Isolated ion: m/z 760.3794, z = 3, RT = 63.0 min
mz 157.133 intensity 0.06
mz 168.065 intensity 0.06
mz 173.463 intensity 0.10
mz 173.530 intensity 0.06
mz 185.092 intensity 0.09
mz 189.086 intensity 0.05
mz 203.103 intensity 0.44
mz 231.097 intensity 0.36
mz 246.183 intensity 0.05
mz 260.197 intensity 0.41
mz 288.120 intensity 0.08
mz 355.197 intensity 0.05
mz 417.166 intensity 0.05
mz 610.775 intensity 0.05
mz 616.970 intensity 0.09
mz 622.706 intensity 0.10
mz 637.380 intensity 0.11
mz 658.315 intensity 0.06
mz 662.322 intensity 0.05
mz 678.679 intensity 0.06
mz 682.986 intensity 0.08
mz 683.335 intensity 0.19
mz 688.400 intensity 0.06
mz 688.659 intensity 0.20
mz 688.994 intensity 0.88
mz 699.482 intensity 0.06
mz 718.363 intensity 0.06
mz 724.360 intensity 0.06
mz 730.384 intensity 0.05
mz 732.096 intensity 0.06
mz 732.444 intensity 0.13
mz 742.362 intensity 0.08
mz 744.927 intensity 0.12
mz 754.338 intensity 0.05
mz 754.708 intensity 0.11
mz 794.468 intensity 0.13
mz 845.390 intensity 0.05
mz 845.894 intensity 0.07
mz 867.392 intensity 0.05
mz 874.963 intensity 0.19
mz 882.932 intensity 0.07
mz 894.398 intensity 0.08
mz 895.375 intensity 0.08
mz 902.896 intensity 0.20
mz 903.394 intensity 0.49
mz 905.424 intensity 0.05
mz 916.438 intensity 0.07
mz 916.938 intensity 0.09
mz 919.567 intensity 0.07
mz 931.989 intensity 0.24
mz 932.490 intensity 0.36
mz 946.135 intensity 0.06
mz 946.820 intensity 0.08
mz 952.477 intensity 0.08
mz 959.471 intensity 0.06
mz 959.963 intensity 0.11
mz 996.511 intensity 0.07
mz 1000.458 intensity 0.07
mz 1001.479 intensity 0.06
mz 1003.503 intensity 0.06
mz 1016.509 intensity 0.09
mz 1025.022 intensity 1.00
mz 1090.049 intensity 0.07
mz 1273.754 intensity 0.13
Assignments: y2 (246.18), y7 (699.48), y9 (919.57), y12 (1273.75), y12++ (637.38), y14++ (744.93), y15++ (794.47), y16++ (874.96), y17++ (931.99), y18++ (996.51), y19++ (1025.02), b2 (231.10), b3 (288.12), b4 (417.17), y19-NH3++ (1016.51), a2 (203.10), parent-NH3+++ (754.71), int. PEK (355.20), y17++ 13C (932.49)
Candidate: TEGENC(cm)VNTPEKGYLAVAVVK, 0.99
Chemical formula: C98H159N25O35S | Monoisotopic mass: 2278.1151 Da | Error: +0.6 ppm | Explained intensity: 42% | Bonds covered: 10 of 20 | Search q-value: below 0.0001 | Measured neutral mass: 2278.116 Da | Stretches of unproven order: T1-E2, N8-T9, P10-K12, G13-Y14, L15-V19, V20-K21

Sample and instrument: Taxonomy: Sus scrofa. Sample details: material: vocal fold; treatment: native (not decellularized). Digest: trypsin. Analysis was carried out on Orbitrap Fusion.